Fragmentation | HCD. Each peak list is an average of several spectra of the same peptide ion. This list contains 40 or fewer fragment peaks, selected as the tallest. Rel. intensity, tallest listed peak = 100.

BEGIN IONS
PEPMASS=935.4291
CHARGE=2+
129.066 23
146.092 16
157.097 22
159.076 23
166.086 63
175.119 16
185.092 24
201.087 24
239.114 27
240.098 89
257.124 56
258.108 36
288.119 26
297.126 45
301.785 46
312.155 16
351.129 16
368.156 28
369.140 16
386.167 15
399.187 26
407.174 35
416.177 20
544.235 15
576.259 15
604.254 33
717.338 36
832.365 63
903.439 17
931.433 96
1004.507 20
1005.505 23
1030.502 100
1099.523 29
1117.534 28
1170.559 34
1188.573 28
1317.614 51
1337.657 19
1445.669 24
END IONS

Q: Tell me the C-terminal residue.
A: F, phenylalanine.

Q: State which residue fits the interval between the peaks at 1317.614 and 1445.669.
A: The interval measures 128.055 and matches glutamine (Q), residue mass 128.059.

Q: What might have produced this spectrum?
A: AMTYHLDVVSAEQQMF
Conf.: 0.99

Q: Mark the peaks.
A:
mz,ion
166.086,y1
297.126,y2
604.254,b5
717.338,b6
832.365,b7
931.433,b8
1030.502,b9
1117.534,b10
1188.573,b11
1317.614,b12
1445.669,b13
407.174,y3-H2O
1099.523,b10-H2O
1170.559,b11-H2O
576.259,a5
903.439,a8
159.076,int SA
201.087,int AE
240.098,int EQ-H2O
257.124,int QQ
258.108,int EQ
288.119,int SAE
368.156,int EQQ-H2O
386.167,int EQQ
416.177,int SAEQ

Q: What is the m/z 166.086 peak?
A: For m/z 166.086, the assignment is y1: the last residue (F), charge 1+.

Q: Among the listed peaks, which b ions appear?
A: b5, b6, b7, b8, b9, b10, b11, b12 and b13.

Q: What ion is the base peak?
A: m/z 1030.502 is b9: the first 9 residues (AMTYHLDVV), charge 1+.

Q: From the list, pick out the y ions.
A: y1 and y2.